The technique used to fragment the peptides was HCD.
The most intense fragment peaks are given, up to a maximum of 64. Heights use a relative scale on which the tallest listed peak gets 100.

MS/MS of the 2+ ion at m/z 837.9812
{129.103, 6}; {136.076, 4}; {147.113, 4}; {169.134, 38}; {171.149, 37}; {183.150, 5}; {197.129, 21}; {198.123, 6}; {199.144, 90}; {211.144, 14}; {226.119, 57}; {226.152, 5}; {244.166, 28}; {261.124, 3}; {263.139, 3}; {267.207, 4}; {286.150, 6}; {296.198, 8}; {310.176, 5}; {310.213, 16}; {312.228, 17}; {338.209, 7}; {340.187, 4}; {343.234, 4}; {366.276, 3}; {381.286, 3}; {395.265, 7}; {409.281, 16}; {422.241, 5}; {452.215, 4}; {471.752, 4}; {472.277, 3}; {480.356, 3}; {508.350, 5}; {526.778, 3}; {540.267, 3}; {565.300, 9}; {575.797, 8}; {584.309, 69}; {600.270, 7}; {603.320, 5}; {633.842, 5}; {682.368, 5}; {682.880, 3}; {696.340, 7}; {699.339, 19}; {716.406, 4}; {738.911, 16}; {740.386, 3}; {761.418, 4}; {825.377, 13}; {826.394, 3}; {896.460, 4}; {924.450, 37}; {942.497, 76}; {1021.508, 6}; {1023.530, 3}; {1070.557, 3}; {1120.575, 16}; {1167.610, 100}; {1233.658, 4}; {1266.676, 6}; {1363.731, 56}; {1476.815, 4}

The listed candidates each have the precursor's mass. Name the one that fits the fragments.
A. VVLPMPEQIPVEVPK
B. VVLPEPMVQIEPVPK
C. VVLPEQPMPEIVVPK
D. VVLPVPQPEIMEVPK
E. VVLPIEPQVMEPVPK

D fits best. How many b and y ions match? 13 for A, 12 for B, 14 for C, 21 for D and 12 for E.

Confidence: confident
Assigned peaks: 147.113 = y1, 244.166 = y2, 343.234 = y3, 472.277 = y4, 603.320 = y5, 716.406 = y6, 942.497 = y8, 471.752 = y8^2+, 1070.557 = y9, 1167.610 = y10, 584.309 = y10^2+, 1266.676 = y11, 633.842 = y11^2+, 1363.731 = y12, 682.368 = y12^2+, 1476.815 = y13, 738.911 = y13^2+, 199.144 = b2, 312.228 = b3, 409.281 = b4, 508.350 = b5, 129.103 = y1-H2O, 526.778 = y9-H2O^2+, 575.797 = y10-NH3^2+, 171.149 = a2, 381.286 = a4, 480.356 = a5, 169.134 = internal PV-CO, 183.150 = internal LP-CO, 197.129 = internal PV, 198.123 = internal PQ-CO, 211.144 = internal LP, 226.119 = internal PQ, 310.213 = internal VLP, 340.187 = internal PEI, 422.241 = internal PVPQ, 452.215 = internal PQPE, 565.300 = internal PQPEI, 600.270 = internal PEIME, 696.340 = internal PQPEIM, 699.339 = internal PEIMEV